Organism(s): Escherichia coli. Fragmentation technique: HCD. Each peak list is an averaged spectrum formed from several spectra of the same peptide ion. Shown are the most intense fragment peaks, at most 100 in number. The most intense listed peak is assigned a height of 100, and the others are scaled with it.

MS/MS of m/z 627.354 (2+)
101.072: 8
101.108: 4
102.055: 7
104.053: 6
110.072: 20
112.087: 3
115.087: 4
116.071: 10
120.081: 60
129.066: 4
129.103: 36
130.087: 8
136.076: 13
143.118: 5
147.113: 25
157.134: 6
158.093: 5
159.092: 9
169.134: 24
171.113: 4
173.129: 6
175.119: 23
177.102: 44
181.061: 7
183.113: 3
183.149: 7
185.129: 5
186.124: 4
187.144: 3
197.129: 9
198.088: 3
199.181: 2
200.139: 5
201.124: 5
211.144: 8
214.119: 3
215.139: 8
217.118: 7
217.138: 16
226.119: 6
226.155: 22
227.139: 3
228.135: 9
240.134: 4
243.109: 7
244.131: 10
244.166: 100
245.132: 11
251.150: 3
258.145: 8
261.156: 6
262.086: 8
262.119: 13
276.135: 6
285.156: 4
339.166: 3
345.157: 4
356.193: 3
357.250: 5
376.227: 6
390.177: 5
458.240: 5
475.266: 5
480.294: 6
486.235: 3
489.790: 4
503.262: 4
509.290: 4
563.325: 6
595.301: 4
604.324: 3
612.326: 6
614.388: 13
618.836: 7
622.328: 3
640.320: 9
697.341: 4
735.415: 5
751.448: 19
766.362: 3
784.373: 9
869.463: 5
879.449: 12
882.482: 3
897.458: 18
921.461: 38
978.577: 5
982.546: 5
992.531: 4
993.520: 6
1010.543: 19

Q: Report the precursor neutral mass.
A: 1252.693 Da; that is (m/z − 1.00728) times 2.

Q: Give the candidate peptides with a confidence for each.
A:
- GAFNLHGSLLPK [99%]

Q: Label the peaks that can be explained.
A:
* 101.072 = a2
* 101.108 = imm. K
* 110.072 = imm. H
* 120.081 = imm. F
* 129.066 = b2
* 129.103 = y1-H2O
* 130.087 = y1-NH3
* 147.113 = y1
* 173.129 = internal-SL-CO
* 183.113 = internal-SL-H2O
* 183.149 = internal-LP-CO
* 200.139 = internal-NL-CO
* 201.124 = internal-SL
* 211.144 = internal-LP
* 226.155 = y2-H2O
* 227.139 = y2-NH3
* 228.135 = internal-NL
* 240.134 = internal-GSL-H2O
* 244.166 = y2
* 251.150 = internal-LH
* 258.145 = internal-GSL
* 262.119 = internal-FN
* 276.135 = b3
* 357.250 = y3
* 376.227 = y7 2+
* 390.177 = b4
* 475.266 = a5
* 486.235 = b5-NH3
* 489.790 = y9 2+
* 503.262 = b5
* 563.325 = y10 2+
* 612.326 = a6
* 614.388 = y6
* 618.836 = p-NH3 2+
* 640.320 = b6
* 697.341 = b7
* 751.448 = y7
* 766.362 = b8-H2O
* 784.373 = b8
* 869.463 = a9
* 879.449 = b9-H2O
* 897.458 = b9
* 978.577 = y9
* 982.546 = a10
* 992.531 = b10-H2O
* 993.520 = b10-NH3
* 1010.543 = b10

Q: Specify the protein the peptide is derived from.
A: Bifunctional polymyxin resistance protein ArnA (arnA, P77398), residues 99 to 110.